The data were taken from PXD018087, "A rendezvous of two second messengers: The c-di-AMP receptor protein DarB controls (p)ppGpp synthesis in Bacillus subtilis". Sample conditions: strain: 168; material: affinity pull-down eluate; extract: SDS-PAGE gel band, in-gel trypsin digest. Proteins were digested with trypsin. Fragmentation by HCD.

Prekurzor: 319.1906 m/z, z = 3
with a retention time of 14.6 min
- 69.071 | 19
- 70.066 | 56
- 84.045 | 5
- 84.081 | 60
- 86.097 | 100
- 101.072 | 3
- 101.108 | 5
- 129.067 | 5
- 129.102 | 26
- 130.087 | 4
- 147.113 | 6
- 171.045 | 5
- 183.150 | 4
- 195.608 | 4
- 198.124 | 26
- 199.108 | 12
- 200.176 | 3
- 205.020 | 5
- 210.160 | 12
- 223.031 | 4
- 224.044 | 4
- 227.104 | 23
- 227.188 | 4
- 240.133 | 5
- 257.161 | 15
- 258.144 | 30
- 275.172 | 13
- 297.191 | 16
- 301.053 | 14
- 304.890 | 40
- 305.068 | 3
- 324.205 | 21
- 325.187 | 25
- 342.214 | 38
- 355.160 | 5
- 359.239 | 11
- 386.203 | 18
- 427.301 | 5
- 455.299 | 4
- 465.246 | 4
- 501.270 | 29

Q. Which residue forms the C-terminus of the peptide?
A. That is lysine (K).

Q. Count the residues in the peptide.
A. The peptide has 8 residues.

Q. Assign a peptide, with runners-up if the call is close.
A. KVNIPEQK, probability 0.98

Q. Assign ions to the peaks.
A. 86.097 (imm. L/I), 84.081 (imm. K-NH3), 70.066 (imm. P), 342.214 (b_3), 258.144 (y_2-NH3), 501.270 (y_4), 129.102 (y_1-H2O), 325.187 (b_3-NH3), 227.104 (internal PE), 324.205 (b_3-H2O), 386.203 (y_3-H2O), 257.161 (y_2-H2O), 275.172 (y_2), 210.160 (b_2-H2O), 199.108 (internal PE-CO), 147.113 (y_1), 101.108 (a_1), 355.160 (internal PEQ), 84.045 (imm. E-H2O), 427.301 (a_4), 455.299 (b_4), 130.087 (y_1-NH3), 200.176 (a_2), 101.072 (imm. Q)

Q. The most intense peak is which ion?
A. m/z 86.097 is assigned as imm. L/I, that is, the immonium ion of leucine or isoleucine.